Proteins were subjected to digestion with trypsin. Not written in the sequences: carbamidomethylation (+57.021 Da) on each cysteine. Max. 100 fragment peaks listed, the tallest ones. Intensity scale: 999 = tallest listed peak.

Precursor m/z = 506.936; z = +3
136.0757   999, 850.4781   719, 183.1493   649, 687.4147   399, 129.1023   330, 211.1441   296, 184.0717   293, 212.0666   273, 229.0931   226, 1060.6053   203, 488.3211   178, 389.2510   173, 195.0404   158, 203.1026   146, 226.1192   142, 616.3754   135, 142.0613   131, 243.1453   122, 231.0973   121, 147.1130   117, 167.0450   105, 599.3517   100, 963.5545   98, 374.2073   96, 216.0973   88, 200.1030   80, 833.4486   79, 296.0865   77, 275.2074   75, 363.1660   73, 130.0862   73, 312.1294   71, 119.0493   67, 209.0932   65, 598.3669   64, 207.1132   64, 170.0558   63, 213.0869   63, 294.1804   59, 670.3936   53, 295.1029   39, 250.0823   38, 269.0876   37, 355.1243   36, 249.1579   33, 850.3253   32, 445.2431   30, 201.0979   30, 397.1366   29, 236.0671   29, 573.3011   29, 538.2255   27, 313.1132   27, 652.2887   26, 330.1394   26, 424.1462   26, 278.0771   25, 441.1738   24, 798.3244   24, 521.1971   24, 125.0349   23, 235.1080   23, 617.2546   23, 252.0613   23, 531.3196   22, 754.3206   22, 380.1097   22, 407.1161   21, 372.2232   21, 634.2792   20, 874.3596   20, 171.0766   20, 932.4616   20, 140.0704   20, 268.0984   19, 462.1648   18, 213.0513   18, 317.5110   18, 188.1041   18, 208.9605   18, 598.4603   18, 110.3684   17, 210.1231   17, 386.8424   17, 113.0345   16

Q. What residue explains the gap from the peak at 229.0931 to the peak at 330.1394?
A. It works out to 101.0463, which fits threonine (T) (residue mass 101.0477).

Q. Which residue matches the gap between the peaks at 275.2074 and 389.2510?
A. The observed gap, 114.0436, agrees with the residue mass of asparagine (N), 114.0429.

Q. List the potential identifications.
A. NNTEPIYAQVNKK - 99%

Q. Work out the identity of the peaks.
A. 129.10 = y1-H2O, 130.09 = y1-NH3, 136.08 = imm. Y, 147.11 = y1, 183.15 = int. PI-CO, 188.10 = int. NT-CO, 200.10 = int. AQ, 201.10 = a2, 203.10 = int. TE-CO, 207.11 = int. YA-CO, 211.14 = int. PI, 212.07 = b2-NH3, 213.09 = int. TE-H2O, 216.10 = int. NT, 229.09 = b2, 231.10 = int. TE, 235.11 = int. YA, 243.15 = int. NK, 275.21 = y2, 312.13 = b3-H2O, 313.11 = b3-NH3, 330.14 = b3, 363.17 = int. YAQ, 372.22 = y3-NH3, 374.21 = int. PIY, 389.25 = y3, 441.17 = b4-H2O, 445.24 = int. PIYA, 488.32 = y4, 538.23 = b5-H2O, 573.30 = int. PIYAQ, 599.35 = y5-NH3, 616.38 = y5, 652.29 = b6-NH3, 670.39 = y6-NH3, 687.41 = y6, 833.45 = y7-NH3, 850.48 = y7, 963.55 = y8, 1060.61 = y9